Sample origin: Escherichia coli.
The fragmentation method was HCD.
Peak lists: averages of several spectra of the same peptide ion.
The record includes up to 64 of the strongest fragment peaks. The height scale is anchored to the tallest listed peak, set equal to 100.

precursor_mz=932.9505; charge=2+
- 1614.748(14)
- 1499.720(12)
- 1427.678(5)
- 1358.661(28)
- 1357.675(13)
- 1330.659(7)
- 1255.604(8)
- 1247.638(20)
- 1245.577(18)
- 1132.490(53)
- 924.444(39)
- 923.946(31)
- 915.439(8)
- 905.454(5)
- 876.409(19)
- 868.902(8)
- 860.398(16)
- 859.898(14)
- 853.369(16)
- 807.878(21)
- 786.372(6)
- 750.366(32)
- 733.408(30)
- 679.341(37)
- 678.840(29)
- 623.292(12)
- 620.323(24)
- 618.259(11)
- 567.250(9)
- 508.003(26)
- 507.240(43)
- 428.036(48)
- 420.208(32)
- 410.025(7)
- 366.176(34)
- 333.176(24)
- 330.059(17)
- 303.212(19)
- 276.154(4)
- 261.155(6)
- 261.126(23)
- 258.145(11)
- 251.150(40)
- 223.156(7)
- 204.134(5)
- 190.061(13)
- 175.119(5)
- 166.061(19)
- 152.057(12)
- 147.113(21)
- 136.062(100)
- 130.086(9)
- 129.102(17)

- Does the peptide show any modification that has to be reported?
  No, none.

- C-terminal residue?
  K, lysine.

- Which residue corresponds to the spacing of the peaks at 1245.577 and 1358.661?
  gap=113.084; residue=leucine or isoleucine (L/I); residue mass=113.084

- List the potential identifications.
  IHDHDRWGDILSSGEK 99%

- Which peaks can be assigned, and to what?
  129.102 (y1-H2O), 130.086 (y1-NH3), 147.113 (y1), 223.156 (a2), 251.150 (b2), 258.145 (y2-H2O), 276.154 (y2), 333.176 (y3), 366.176 (b3), 420.208 (y4), 507.240 (y5), 618.259 (b5), 620.323 (y6), 623.292 (b10++), 733.408 (y7), 750.366 (y13++), 786.372 (b14-H2O++), 807.878 (y14++), 859.898 (b15++), 860.398 (b15++ iso1), 876.409 (y15++), 905.454 (y9), 923.946 (prec-H2O++), 924.444 (prec-NH3++), 1132.490 (b9), 1245.577 (b10), 1247.638 (y11), 1330.659 (a11), 1358.661 (b11), 1427.678 (b12-H2O), 1499.720 (y13), 1614.748 (y14)

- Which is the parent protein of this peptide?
  Inner membrane ABC transporter ATP-binding protein YddA (yddA, P31826), residues 477 to 492.

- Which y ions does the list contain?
  y1, y2, y3, y4, y5, y6, y7, y9, y11, y13, y14 and y15.

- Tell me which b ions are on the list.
  b2, b3, b5, b9, b10, b11 and b15.

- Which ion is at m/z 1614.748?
  Peak m/z 1614.748 -> y14: the last 14 residues (DHDRWGDILSSGEK), charge 1+.